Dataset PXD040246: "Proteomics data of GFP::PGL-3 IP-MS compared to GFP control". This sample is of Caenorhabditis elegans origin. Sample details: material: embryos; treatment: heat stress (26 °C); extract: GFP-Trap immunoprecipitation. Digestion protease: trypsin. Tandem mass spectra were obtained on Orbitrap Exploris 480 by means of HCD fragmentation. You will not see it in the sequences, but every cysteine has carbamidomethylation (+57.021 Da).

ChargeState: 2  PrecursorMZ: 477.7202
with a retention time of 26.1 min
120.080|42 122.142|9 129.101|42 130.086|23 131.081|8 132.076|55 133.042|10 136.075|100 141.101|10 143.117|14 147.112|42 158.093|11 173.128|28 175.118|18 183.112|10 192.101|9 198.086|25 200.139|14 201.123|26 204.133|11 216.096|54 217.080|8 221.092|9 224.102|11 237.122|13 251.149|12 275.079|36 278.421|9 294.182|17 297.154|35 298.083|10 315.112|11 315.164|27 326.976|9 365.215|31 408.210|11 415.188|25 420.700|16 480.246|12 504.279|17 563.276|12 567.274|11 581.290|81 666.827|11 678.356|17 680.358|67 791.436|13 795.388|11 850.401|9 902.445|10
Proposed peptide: NCVTDAFK [very high, 99%]
Formula: C40H63N11O14S | Cleavages seen: 7 of 7 | Source protein: RING-type domain-containing protein (CELE_Y47G6A.14, Q9N3T6) | Protein positions: 114-121 | Order not shown by the fragments: none
Peak assignments: imm(F) = 120.080, y(1)-H2O+ = 129.101, y(1)-NH3+ = 130.086, imm(C(cam)) = 133.042, y(1)+ = 147.112, b(2)+ = 275.079, y(2)+ = 294.182, y(3)+ = 365.215, y(7)++ = 420.700, y(4)+ = 480.246, y(5)-H2O+ = 563.276, y(5)+ = 581.290, y(6)+ = 680.358